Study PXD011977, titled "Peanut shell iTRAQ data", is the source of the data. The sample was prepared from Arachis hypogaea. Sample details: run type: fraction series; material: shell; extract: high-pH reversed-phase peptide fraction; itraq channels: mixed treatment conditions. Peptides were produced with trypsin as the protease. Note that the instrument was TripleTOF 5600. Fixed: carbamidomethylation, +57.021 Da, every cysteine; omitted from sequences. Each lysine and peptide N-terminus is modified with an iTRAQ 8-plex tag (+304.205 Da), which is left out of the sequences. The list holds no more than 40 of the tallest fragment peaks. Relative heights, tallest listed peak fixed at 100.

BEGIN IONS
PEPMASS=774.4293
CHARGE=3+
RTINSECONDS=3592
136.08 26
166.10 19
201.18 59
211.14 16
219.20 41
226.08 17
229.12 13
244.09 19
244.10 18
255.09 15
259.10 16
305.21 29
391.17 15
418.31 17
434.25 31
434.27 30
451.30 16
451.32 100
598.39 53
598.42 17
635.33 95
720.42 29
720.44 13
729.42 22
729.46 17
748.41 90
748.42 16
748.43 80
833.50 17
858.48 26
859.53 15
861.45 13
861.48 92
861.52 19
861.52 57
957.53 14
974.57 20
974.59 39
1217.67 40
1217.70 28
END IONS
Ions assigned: y1 at 451.32, y2 at 598.39, y3 at 729.42, y4 at 858.48, y5 at 957.53, b1 at 434.25, b3 at 635.33, b4 at 748.42, b5 at 861.48, b6 at 974.59, b8 at 1217.67, a4 at 720.42, a5 at 833.50, internal NE-H2O at 226.08, internal NE at 244.09, cleaved tag at 305.21
Best match: ESNLLLNEFVEMFK, 0.99
Mods: only the fixed ones
Monoisotopic mass: 2320.2598 Da
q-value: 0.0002
Measured neutral mass: 2320.266 Da